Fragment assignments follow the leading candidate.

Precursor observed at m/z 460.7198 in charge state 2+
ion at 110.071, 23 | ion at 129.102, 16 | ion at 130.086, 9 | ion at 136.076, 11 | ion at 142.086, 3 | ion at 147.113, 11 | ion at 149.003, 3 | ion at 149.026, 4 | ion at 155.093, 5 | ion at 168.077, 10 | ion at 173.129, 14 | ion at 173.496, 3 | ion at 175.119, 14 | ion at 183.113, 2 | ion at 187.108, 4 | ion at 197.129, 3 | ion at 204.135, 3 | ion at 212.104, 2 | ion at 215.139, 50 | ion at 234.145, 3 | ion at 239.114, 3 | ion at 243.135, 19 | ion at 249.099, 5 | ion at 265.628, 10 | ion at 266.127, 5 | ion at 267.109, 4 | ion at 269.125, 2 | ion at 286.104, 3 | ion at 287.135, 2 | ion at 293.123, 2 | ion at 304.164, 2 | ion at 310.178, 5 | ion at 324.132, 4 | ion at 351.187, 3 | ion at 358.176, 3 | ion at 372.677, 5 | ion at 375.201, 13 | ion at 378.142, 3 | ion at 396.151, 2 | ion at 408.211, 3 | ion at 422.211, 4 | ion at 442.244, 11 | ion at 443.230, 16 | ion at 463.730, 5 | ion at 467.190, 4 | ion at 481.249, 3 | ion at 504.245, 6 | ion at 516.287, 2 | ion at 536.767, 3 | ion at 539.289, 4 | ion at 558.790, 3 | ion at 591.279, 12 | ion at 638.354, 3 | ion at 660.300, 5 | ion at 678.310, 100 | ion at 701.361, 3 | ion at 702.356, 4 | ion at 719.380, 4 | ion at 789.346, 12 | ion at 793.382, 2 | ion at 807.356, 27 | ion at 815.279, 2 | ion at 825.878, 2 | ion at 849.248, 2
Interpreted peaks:
mz,ion
175.119,y1 +R
304.164,y2 +E
375.201,y3 +A
504.245,y4 +E
591.279,y5 +S
678.310,y6 +S
807.356,y7 +E
243.135,b2 +LE
287.135,y2-NH3
358.176,y3-NH3
660.300,y6-H2O
789.346,y7-H2O
215.139,a2
Proposed sequence: LESSEAER
Estimated confidence: 0.99
Modifications: none | Chemical formula: C36H61N11O17 | Explained intensity: 50% | Bond coverage: 7 of 7 | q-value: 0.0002 | Organism: Homo sapiens | Stretches of unproven order: none

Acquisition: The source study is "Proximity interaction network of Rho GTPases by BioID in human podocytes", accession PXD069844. The sample was obtained from Homo sapiens. Sample details: material: immortalized podocytes, streptavidin pulldown; treatment: BioID bait Rac1; genotype: nucleotide-free mutant. The digesting enzyme was trypsin. Data acquired on Orbitrap Fusion.